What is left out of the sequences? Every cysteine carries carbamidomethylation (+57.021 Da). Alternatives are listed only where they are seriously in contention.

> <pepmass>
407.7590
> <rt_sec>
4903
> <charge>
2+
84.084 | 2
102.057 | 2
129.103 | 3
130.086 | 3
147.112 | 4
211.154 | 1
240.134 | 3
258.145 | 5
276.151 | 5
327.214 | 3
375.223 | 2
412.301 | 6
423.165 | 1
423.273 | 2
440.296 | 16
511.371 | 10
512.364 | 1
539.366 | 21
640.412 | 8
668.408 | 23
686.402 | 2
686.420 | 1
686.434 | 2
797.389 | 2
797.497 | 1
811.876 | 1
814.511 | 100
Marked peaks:
y1 147.11
y2 276.15
y3 375.22
b3 327.21
b4 440.30
b5 539.37
b6 668.41
y1-18 129.10
y1-17 130.09
y2-18 258.15
y6-18 640.41
b4-17 423.27
a4 412.30
a5 511.37
p 814.51
Peptide matches:
- RVAIVEK - firm, 98%
PTMs: none
Calculated monoisotopic mass: 813.5072 Da
Precursor error: -4.6 ppm
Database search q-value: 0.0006
From protein: Malate:quinone oxidoreductase (mqo, O24913)
Precursor neutral mass: 813.503 Da

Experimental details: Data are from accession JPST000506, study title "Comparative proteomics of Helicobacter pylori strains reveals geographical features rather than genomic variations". Conditions of this sample: organism: Helicobacter pylori. Enzyme used for proteolysis: trypsin.